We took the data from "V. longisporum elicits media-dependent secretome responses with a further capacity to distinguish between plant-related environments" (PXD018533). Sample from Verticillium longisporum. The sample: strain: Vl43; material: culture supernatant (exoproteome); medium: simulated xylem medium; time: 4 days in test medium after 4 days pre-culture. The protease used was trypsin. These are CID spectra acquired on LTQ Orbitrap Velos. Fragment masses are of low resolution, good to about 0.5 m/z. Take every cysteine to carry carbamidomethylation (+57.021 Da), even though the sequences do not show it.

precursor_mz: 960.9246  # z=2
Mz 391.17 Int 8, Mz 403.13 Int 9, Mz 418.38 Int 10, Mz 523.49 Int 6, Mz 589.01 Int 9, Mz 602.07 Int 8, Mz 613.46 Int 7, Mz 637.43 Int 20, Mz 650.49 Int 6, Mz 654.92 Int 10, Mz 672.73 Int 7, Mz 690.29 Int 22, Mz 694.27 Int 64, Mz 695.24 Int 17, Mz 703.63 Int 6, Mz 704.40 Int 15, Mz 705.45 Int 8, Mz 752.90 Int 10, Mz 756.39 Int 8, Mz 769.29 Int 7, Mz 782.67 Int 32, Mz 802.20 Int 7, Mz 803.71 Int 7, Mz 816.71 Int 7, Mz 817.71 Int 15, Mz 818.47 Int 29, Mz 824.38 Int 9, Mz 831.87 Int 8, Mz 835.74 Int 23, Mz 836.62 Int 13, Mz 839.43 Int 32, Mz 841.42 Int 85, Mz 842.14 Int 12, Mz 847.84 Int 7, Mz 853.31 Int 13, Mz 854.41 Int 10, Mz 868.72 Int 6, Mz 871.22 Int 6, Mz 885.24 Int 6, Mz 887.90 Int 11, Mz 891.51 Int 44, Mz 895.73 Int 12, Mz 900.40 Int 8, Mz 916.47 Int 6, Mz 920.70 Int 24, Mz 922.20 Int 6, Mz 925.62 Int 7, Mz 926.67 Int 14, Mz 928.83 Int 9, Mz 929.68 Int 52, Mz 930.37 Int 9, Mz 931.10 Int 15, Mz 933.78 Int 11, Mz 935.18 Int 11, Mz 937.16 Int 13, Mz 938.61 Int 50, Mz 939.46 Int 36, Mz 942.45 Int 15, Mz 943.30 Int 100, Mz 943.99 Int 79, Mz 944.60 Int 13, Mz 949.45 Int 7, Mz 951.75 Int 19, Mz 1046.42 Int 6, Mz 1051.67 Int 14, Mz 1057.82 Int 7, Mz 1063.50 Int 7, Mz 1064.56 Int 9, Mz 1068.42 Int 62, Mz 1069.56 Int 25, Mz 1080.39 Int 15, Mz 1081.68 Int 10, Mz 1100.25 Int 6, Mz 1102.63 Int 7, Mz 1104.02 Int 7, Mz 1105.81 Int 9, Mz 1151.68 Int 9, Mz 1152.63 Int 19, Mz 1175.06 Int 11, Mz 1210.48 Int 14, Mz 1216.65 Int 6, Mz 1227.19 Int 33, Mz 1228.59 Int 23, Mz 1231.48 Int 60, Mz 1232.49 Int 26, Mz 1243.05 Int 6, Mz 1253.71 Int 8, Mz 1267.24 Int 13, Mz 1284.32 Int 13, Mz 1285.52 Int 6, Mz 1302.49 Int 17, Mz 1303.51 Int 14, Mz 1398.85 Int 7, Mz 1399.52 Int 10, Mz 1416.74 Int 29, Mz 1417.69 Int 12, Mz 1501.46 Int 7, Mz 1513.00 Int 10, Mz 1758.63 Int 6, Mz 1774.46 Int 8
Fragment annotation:
637.43: y5
694.27: y6
841.42: y7
1068.42: y9
1231.48: y10
1302.49: y11
1416.74: y12
782.67: y13^2
690.29: b6
853.31: b7
1080.39: b9
391.17: y3-18
824.38: y7-17
1399.52: y12-17
602.07: b5-17
949.45: b8-17
1063.50: b9-17
1210.48: b10-17
951.75: parent-18^2
695.24: y6 M+1
1069.56: y9 M+1
1232.49: y10 M+1
1303.51: y11 M+1
1417.69: y12 M+1
Best hit: DELFNAYLNFGNNM[+15.9949]DK [0.99]
Calculated monoisotopic mass: 1919.8360 Da
Precursor mass error: -0.7 ppm
Neutral mass: 1919.835 Da